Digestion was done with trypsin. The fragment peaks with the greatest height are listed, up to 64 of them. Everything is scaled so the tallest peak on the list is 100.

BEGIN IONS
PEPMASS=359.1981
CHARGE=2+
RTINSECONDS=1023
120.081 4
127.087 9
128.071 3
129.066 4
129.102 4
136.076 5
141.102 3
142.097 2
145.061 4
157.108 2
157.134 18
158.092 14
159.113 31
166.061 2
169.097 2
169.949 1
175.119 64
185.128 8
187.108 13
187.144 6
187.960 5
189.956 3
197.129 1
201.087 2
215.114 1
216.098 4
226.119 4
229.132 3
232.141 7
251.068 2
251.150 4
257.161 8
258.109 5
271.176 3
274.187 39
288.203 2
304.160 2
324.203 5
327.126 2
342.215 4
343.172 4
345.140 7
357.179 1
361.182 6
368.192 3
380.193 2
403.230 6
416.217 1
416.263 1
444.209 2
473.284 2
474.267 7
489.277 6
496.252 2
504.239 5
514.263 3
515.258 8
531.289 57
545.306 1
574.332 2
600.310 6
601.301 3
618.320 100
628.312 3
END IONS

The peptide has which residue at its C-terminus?
Arginine (R)

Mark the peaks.
ion	m/z
y1+	175.119
y2+	274.187
y3+	403.230
y4+	474.267
y5+	531.289
y6+	618.320
b2+	187.108
b5+	444.209
y1-H2O+	157.108
y1-NH3+	158.092
y2-NH3+	257.161
y5-NH3+	514.263
y6-H2O+	600.310
b2-H2O+	169.097
b3-H2O+	226.119
a2+	159.113
a5+	416.217
GA internal	129.066
SG internal	145.061
AE internal	201.087
SGA internal	216.098
GAE internal	258.109
SGAE internal	345.140
GAEV internal	357.179

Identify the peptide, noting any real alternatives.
{"VSGAEVR": 0.99}

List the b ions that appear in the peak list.
b2 and b5.

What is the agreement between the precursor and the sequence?
We calculate m/z 359.1981, so the error is -0.1 ppm.

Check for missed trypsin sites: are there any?
No missed cleavages.